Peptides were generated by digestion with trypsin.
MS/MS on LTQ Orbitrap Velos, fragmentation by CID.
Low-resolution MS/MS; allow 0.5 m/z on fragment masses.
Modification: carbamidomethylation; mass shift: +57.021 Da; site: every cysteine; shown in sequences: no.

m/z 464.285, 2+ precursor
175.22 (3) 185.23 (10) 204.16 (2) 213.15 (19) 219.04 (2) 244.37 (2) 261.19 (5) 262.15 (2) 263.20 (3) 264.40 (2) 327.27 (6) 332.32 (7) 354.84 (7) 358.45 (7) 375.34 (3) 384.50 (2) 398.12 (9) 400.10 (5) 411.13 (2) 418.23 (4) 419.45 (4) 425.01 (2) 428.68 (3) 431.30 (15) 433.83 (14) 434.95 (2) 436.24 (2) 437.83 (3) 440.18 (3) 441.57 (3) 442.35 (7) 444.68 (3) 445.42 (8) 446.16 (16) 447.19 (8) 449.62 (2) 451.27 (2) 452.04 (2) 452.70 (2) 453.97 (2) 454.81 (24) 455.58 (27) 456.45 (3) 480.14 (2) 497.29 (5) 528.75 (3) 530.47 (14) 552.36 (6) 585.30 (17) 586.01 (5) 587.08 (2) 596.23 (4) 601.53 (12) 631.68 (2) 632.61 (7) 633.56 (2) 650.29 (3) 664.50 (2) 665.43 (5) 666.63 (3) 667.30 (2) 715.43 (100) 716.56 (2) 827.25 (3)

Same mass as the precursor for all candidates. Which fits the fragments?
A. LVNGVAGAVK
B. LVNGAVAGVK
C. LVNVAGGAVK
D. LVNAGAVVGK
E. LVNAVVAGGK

It is E, LVNAVVAGGK. Matching b and y ions: 7 for A, 7 for B, 7 for C, 9 for D and 14 for E.

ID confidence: 99%
Matched peaks: 185.23 -> a2 | 204.16 -> y2 | 213.15 -> b2 | 261.19 -> y3 | 327.27 -> b3 | 332.32 -> y4 | 398.12 -> b4 | 431.30 -> y5 | 455.58 -> precursor-H2O++ | 497.29 -> b5 | 530.47 -> y6 | 601.53 -> y7 | 715.43 -> y8 | 716.56 -> y8 M+1